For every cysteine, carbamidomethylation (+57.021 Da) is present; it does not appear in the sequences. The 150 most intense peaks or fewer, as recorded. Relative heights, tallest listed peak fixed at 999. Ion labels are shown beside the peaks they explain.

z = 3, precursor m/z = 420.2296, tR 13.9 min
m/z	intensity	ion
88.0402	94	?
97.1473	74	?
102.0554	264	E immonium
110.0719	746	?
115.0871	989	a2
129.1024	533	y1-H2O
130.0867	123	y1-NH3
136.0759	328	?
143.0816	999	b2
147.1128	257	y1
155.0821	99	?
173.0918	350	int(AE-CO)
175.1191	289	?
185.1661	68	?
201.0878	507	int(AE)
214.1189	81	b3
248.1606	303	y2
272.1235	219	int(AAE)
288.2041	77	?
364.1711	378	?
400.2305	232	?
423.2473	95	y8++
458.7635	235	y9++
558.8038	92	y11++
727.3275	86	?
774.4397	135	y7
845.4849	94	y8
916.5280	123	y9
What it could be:
1. AAAEAAAVRAETK (almost certain)
Elemental formula: C52H91N17O19 | Calculated monoisotopic mass: 1257.6677 Da | Intensity explained: 69% | Bond coverage: 7 of 12 | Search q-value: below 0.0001 | Protein: Translation initiation factor IF-2 (infB, A1B587) | Location: 171-183 | Measured neutral mass: 1257.667 Da | Order not shown by the fragments: A7-E11

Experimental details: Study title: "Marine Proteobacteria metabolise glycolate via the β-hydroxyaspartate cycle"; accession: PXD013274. Sample from Paracoccus denitrificans PD1222. Experimental condition: strain: PD1222; material: cells; time: mid-exponential phase; extract: SDS lysate, tryptic peptides (SP3). The protease here was trypsin. The experiment used Q Exactive as its mass spectrometer.